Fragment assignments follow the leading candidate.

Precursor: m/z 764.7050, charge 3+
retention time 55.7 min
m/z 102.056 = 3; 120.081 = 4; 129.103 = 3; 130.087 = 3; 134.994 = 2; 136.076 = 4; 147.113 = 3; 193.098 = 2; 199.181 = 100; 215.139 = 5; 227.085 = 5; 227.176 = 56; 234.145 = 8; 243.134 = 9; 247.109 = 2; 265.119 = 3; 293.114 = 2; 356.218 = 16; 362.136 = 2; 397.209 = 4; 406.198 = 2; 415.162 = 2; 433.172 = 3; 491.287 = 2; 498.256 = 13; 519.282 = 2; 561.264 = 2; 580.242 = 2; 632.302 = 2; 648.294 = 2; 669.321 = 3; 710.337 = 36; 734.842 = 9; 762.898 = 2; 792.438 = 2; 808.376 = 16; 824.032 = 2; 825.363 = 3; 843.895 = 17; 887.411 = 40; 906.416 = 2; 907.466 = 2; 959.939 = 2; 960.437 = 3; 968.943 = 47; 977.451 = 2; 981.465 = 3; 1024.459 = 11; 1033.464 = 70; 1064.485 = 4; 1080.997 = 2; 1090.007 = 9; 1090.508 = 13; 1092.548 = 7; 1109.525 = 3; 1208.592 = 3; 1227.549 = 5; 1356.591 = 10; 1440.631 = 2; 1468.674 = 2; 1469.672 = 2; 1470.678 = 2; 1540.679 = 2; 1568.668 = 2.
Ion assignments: 147.113 [y1 +K] | 234.145 [y2 +S] | 397.209 [y3 +Y] | 498.256 [y4 +T] | 710.337 [y6 +PD] | 825.363 [y7 +D] | 981.465 [y8 +R] | 1109.525 [y9 +Q] | 1208.592 [y10 +V] | 669.321 [y11^2 +E] | 1468.674 [y12 +M] | 734.842 [y12^2] | 808.376 [y13^2 +F] | 843.895 [y14^2 +A] | 887.411 [y15^2 +S] | 968.943 [y16^2 +Y] | 1033.464 [y17^2 +E] | 1090.007 [y18^2 +L] | 227.176 [b2 +LL] | 356.218 [b3 +E] | 519.282 [b4 +Y] | 129.103 [y1-H2O] | 130.087 [y1-NH3] | 959.939 [y16-H2O^2] | 960.437 [y16-NH3^2] | 1024.459 [y17-H2O^2] | 1080.997 [y18-H2O^2] | 1064.485 [b18-H2O^2] | 199.181 [a2] | 491.287 [a4] | 215.139 [int(LE-CO)] | 243.134 [int(LE)] | 247.109 [int(TY-H2O)] | 265.119 [int(TY)] | 293.114 [int(EY)] | 406.198 [int(LEY)] | 102.056 [immonium E] | 120.081 [immonium F] | 136.076 [immonium Y] | 1090.508 [y18^2 13C] | 1469.672 [y12 13C] | 1470.678 [y12 13C2]
Putative IDs: {"LLEYSAFMEVQRDPDTYSK": 0.99}
Mods: none | Molecular formula: C102H154N24O34S | Calculated mass: 2291.0780 Da | Mass error: +6.6 ppm | Bond coverage: 17 of 18 | Source protein: Transcriptional enhancer factor TEF-5 (TEAD3, Q99594) | Protein's organism: Homo sapiens | Residues the ladder does not order: P14-D15

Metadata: Organism: Homo sapiens. Experimental condition: strain: U2OS; material: cells; extract: SUMO-modified peptides enriched; method: Q Exactive HF, fractionated; fraction: fraction 3. Peptides were generated by digestion with trypsin. Fragmentation technique: HCD.